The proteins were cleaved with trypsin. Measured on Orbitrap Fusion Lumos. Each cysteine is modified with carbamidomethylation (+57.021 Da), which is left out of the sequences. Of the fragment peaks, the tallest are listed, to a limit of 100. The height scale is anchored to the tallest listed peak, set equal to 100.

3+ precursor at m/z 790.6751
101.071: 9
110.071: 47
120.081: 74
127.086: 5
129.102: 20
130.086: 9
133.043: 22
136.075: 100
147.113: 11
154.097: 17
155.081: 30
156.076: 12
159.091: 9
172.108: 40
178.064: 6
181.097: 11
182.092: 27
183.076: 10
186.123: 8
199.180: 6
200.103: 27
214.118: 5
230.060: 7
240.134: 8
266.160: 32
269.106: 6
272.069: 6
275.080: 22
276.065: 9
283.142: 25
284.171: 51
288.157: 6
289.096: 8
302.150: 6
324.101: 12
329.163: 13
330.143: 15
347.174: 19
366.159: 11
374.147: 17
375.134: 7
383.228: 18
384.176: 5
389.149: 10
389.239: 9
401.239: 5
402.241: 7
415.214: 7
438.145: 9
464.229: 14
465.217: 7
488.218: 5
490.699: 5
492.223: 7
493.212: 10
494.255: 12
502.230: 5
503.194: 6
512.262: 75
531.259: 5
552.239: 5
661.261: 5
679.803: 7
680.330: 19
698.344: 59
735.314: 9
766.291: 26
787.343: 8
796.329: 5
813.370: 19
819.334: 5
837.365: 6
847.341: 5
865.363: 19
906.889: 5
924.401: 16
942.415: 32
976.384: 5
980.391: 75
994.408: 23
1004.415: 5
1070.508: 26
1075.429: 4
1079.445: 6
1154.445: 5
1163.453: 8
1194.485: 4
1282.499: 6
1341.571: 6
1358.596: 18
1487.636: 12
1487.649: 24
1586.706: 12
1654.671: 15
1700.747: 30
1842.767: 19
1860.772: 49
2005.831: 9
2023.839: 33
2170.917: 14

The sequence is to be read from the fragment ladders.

For precursor m/z 790.6751 and charge 3+: neutral mass 2369.003 Da.

y ladder from the C-terminus, baseline water + proton = 19.018:
y1 147.113: +128.095 = K
y2 284.171: +137.058 = H
y3 415.214: +131.043 = M
y4 512.262: +97.048 = P
y5 698.344: +186.082 = W
y6 813.370: +115.026 = D
y7 942.415: +129.045 = E
y8 1070.508: +128.093 = K
y10 1358.596: +288.088 = a gap that may be C(+57.02) + Q (this step gives no order)
y11 1487.636: +129.040 = E
y12 1586.706: +99.070 = V
y13 1700.747: +114.041 = N
y14 1860.772: +160.025 = C(+57.02)
y15 2023.839: +163.067 = Y
y16 2170.917: +147.078 = F
Subtract the last y ion from the whole peptide (MH+): 199.09 = a gap that may be A + Q (this step gives no order)

The b ladder begins at 1.007 (a proton) and is read from the N-terminus:
b2 200.103: +199.096 = a gap that may be A + Q (this step gives no order)
b3 347.174: +147.071 = F

Result: [199.096 Da]FYCNVE[288.088 Da]KEDWPMHK, incomplete where a mass is shown.

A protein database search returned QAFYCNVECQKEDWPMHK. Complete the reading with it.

The gap of 199.096 is QA, calculated 199.096.
The gap of 288.088 is C[+57.0215]Q, calculated 288.089.
Total: 2369.003 Da calculated, 2369.003 Da from the precursor.

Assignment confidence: confident, 99%
Fragment ions:
a1+: 101.071
imm H: 110.071
imm F: 120.081
y1-H2O+: 129.102
y1-NH3+: 130.086
imm C(cam): 133.043
imm Y: 136.075
y1+: 147.113
imm W: 159.091
a2+: 172.108
b2-H2O+: 182.092
b2-NH3+: 183.076
int NV-CO: 186.123
b2+: 200.103
int NV: 214.118
y2-H2O+: 266.160
int MH: 269.106
int CN: 275.080
y2+: 284.171
int CQ: 289.096
int YC: 324.101
b3-H2O+: 329.163
b3-NH3+: 330.143
b3+: 347.174
int PMH: 366.159
int CNV: 374.147
int VEC: 389.149
y3+: 415.214
int YCN: 438.145
b4-H2O+: 492.223
b4-NH3+: 493.212
y4-H2O+: 494.255
int CNVE: 503.194
y4+: 512.262
int WPMH: 552.239
y10++: 679.803
y5+: 698.344
y11-H2O++: 735.314
b6-H2O+: 766.291
y6+: 813.370
b7-H2O+: 865.363
y7-H2O+: 924.401
y7+: 942.415
b8-H2O+: 994.408
y8+: 1070.508
b9-H2O+: 1154.445
b10-H2O+: 1282.499
y10-NH3+: 1341.571
y10+: 1358.596
y11+: 1487.636
y12+: 1586.706
b13-H2O+: 1654.671
y13+: 1700.747
y14-H2O+: 1842.767
y14+: 1860.772
y15-H2O+: 2005.831
y15+: 2023.839
y16+: 2170.917